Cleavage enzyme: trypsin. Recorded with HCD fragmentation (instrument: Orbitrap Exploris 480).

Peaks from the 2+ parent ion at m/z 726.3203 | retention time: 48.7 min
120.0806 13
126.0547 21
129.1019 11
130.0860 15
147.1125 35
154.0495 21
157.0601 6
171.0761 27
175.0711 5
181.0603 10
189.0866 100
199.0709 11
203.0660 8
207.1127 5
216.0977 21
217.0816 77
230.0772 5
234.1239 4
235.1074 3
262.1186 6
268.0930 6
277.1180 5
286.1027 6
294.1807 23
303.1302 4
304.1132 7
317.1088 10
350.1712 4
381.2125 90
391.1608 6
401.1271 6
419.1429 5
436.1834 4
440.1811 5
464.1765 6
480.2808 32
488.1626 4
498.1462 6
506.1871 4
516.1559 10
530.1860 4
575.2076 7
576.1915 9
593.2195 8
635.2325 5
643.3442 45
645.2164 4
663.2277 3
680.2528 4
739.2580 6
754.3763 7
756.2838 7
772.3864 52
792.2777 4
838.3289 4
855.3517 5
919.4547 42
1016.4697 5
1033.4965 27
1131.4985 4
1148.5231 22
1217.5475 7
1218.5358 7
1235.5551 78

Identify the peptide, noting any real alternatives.
SQ(deam)SDNFEYVSFK
Reliability: 95%

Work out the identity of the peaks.
  120.0806 imm F
  129.1019 y1-H2O
  130.0860 y1-NH3
  147.1125 y1
  175.0711 internal SD-CO
  189.0866 a2
  199.0709 b2-H2O
  203.0660 internal SD
  207.1127 internal SF-CO
  217.0816 b2
  230.0772 internal DN
  234.1239 internal NF-CO
  235.1074 internal SF
  262.1186 internal NF
  277.1180 internal FE
  286.1027 b3-H2O
  294.1807 y2
  304.1132 b3
  317.1088 internal SDN
  350.1712 internal YVS
  381.2125 y3
  391.1608 internal NFE
  401.1271 b4-H2O
  419.1429 b4
  440.1811 internal FEY
  464.1765 internal SDNF
  480.2808 y4
  506.1871 internal DNFE
  516.1559 b5-NH3
  643.3442 y5
  663.2277 b6-NH3
  680.2528 b6
  754.3763 y6-H2O
  772.3864 y6
  919.4547 y7
  1016.4697 y8-NH3
  1033.4965 y8
  1131.4985 y9-NH3
  1148.5231 y9
  1217.5475 y10-H2O
  1218.5358 y10-NH3
  1235.5551 y10